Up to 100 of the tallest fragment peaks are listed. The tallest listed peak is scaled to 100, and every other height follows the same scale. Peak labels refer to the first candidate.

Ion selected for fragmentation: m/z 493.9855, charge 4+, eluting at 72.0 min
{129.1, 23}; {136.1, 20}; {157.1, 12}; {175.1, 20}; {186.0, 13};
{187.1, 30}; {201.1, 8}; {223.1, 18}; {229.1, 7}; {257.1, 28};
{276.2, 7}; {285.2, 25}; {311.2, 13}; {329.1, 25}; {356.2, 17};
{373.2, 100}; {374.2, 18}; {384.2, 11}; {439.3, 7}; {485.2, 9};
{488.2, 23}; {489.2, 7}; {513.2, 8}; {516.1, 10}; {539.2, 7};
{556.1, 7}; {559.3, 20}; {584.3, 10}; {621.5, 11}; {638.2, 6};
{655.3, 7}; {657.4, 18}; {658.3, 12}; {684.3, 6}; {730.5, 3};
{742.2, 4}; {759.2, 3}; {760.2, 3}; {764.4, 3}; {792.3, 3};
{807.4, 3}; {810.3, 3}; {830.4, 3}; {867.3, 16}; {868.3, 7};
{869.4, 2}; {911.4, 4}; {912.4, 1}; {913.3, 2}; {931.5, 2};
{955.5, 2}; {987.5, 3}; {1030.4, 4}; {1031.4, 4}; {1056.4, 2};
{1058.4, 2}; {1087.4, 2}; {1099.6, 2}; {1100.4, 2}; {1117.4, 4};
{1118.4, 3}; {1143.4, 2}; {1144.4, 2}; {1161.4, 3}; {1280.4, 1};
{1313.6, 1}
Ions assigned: -
Rank 1: unknown

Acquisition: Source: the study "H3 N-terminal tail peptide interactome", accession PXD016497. The sample originates from Xenopus laevis. Experimental condition: material: egg extract; extract: biotinylated H3.3 N-terminal tail peptide pull-down, streptavidin beads. The sample was digested using trypsin. Tandem mass spectra were obtained on Orbitrap Fusion by means of HCD fragmentation. Fragments were measured at unit resolution, so match them within 0.5 m/z.